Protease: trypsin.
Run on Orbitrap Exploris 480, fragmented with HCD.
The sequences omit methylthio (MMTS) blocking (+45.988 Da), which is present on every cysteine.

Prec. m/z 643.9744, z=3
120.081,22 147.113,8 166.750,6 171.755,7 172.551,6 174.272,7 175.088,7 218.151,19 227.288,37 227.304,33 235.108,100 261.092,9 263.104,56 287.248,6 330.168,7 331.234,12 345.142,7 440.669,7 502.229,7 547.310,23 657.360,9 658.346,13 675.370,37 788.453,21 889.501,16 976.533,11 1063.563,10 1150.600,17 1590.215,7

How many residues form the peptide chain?
A total of 18 residues.

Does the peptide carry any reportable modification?
Nope.

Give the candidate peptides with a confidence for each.
DFVSAMESSSTIQSEIAK
Certainty: 99%

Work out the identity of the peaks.
y1 (147.11) | y2 (218.15) | y3 (331.23) | y5 (547.31) | y6 (675.37) | y7 (788.45) | y8 (889.50) | y9 (976.53) | y10 (1063.56) | y11 (1150.60) | b2 (263.10) | y6-18 (657.36) | y6-17 (658.35) | b5-18 (502.23) | a2 (235.11) | internal ME (261.09) | internal SEI (330.17) | internal QSE (345.14) | imm(F) (120.08)

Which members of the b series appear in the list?
b2.

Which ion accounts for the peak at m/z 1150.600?
For m/z 1150.600, the assignment is y11: the last 11 residues (SSSTIQSEIAK), charge 1+.

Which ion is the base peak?
m/z 235.108 is a2: the first 2 residues (DF), charge 1+, minus CO.